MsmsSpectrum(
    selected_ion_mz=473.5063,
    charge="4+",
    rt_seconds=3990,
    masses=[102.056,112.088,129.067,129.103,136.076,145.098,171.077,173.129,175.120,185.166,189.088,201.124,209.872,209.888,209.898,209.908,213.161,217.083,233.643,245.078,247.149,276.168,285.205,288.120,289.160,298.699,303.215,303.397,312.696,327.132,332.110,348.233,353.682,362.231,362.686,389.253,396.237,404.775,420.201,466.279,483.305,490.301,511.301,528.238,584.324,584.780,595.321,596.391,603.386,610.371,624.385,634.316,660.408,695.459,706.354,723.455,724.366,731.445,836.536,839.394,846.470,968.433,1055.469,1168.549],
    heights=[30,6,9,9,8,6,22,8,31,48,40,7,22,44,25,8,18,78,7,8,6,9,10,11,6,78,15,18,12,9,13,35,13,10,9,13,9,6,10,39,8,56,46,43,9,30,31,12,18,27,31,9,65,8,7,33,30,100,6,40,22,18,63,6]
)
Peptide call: RKPEIVISEDEEYKR
Conf.: confident
Elemental formula: C82H135N23O28
Intensity explained: 44%
Bonds covered: 12 of 14
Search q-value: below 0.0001
Measured neutral mass: 1889.996 Da
Explained peaks: immonium E (102.056); immonium R-NH3 (112.088); immonium Y (136.076); y1 (175.120); y3++ (233.643); b4-H2O++ (247.149); b2 (285.205); y4-H2O++ (289.160); y2 (303.215); b5++ (312.696); internal SED (332.110); y5-H2O++ (353.682); b6++ (362.231); y5++ (362.686); y6++ (420.201); y3 (466.279); a4 (483.305); b4 (511.301); y8++ (528.238); b10++ (584.324); y9++ (584.780); y4 (595.321); a5 (596.391); b5 (624.385); y10++ (634.316); a6 (695.459); y5-H2O (706.354); b6 (723.455); y5 (724.366); b7 (836.536); y6 (839.394); y7 (968.433); y8 (1055.469); y9 (1168.549)

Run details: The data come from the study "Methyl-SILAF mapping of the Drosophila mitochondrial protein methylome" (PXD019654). Source species: Drosophila melanogaster. Proteolysis was carried out with trypsin. Ions fragmented via HCD.